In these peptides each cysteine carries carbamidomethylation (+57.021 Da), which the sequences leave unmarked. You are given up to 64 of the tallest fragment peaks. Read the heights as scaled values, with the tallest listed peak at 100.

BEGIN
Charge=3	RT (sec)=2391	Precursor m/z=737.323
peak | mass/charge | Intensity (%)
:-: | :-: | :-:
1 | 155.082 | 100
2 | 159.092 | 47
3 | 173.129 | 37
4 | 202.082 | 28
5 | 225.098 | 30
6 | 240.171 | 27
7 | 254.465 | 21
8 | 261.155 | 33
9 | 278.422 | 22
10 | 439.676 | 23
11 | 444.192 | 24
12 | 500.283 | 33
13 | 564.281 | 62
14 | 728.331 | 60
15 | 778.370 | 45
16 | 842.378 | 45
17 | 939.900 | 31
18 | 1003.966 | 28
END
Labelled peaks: 261.155 (y3) | 564.281 (y6) | 842.378 (y8) | 155.082 (b2) | 500.283 (y6-64) | 778.370 (y8-64) | 240.171 (a3) | 202.082 (int. GSG)
Leading candidate: GPIPGYGSGFSSGGM(ox)DYGM(ox)VGGK - 0.60

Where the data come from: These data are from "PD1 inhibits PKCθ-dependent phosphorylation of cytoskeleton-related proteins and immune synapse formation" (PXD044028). Derived from Homo sapiens. Sample details: material: primary CD4 T cells; extract: anti-PKCθ immunoprecipitation. Proteolytic enzyme: trypsin.